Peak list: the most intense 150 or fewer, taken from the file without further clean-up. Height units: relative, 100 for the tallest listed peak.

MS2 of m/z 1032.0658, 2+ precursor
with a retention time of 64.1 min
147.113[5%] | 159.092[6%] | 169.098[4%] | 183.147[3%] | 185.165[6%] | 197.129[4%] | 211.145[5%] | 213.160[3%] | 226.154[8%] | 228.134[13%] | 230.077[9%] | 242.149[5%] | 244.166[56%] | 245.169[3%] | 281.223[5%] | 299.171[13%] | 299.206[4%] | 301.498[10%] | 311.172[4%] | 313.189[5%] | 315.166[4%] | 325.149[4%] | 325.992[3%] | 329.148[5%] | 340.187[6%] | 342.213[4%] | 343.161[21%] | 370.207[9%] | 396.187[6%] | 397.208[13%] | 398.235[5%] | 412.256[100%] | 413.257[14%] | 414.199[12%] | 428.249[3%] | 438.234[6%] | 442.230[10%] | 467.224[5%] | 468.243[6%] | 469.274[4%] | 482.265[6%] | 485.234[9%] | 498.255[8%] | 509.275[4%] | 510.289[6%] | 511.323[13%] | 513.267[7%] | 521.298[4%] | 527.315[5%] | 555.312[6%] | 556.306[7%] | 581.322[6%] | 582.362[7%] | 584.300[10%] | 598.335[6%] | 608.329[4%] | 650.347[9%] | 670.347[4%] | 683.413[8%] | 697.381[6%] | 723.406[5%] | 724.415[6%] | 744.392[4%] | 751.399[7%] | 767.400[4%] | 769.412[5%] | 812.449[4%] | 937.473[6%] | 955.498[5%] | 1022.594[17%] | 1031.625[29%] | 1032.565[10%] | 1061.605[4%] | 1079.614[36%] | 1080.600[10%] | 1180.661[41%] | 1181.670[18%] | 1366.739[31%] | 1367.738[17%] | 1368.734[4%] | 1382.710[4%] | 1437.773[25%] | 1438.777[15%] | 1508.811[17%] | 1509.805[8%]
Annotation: y1 +K (147.113); y2 +P (244.166); y4 +PA (412.256); y5 +V (511.323); y6 +A (582.362); y7 +T (683.413); y8 +E (812.449); y10 +PL (1022.594); y11 +G (1079.614); y12 +T (1180.661); y13 +W (1366.739); y14 +A (1437.773); y15 +A (1508.811); b2 +VL (213.160); b5 +DGG (442.230); b6 +L (555.312); b8 +AA (697.381); y2-H2O (226.154); y11-H2O (1061.605); a2 (185.165); a6 (527.315); int PA (169.098); int VP (197.129); int PL (211.145); int GGL (228.134); int DGG (230.077); int GLA (242.149); int GGLA (299.171); int GLAA (313.189); int PLE (340.187); int LDGG (343.161); int GPLE (397.208); immonium W (159.092); y2+i (245.169); y4+i (413.257); y12+i (1181.670); y13+i (1367.738); y13+2i (1368.734); y14+i (1438.777); y15+i (1509.805)
Best hit: VLDGGLAAWTGPLETAVPAPK
Confidence in the match: 99%
Precursor mass error: +3.5 ppm

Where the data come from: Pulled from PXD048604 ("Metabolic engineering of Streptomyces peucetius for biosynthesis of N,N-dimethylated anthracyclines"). organism=Streptomyces peucetius subsp. caesius. The industrial Streptomyces peucetius strain G001 was engineered with aclarubicin and rhodomycin pathway genes and a dnrS deletion to produce N,N-dimethylated anthracyclines. Label-free quantitative proteomics of the engineered strain MAG304, grown in E1 medium and harvested after 2, 3 or 4 days, was used to check whether the P450 DoxA is abundant enough. Digestion protease: trypsin. Instrument = Q Exactive HF; fragmentation = HCD.